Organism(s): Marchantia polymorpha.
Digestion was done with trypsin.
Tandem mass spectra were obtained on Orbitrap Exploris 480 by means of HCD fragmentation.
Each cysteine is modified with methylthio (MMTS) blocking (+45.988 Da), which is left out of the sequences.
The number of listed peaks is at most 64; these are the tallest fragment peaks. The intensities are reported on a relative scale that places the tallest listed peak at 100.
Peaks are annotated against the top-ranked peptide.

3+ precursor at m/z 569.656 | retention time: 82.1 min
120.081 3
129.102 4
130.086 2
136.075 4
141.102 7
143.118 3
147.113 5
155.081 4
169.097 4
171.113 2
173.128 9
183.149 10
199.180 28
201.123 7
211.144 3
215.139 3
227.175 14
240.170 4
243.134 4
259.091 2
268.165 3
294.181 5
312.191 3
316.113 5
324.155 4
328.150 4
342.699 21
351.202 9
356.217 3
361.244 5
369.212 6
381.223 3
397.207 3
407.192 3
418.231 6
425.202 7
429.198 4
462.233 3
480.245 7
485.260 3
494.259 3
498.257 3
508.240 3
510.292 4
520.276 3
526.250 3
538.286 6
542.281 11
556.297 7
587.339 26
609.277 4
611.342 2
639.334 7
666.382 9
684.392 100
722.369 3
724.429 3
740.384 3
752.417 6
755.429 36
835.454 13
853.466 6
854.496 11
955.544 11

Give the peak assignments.
129.102 (y1-H2O), 130.086 (y1-NH3), 141.102 (internal AP-CO), 143.118 (internal VA-CO), 147.113 (y1), 155.081 (internal GP), 169.097 (internal AP), 171.113 (internal VA), 173.128 (internal TV-CO), 183.149 (internal PI-CO), 199.180 (a2), 201.123 (internal TV), 211.144 (internal PI), 215.139 (internal IT), 227.175 (b2), 243.134 (internal IE), 259.091 (internal EE), 268.165 (internal GPI), 294.181 (internal PIT-H2O), 312.191 (internal PIT), 316.113 (internal EEG), 324.155 (internal PPE), 328.150 (internal PET), 342.699 (y6^2), 356.217 (b3), 361.244 (y3), 369.212 (y7-H2O^2), 397.207 (internal EGPI), 425.202 (internal PPET), 429.198 (internal IEEG), 485.260 (b4), 538.286 (internal PPETI), 542.281 (b5), 587.339 (y5), 611.342 (a6), 639.334 (b6), 666.382 (y6-H2O), 684.392 (y6), 752.417 (b7), 755.429 (y7), 835.454 (b8-H2O), 853.466 (b8), 854.496 (y8), 955.544 (y9)

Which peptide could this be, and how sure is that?
- IIEEGPITVAPPETIK, 0.99

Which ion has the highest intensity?
At m/z 684.392 the ion is y6, which denotes the last 6 residues (PPETIK), charge 1+.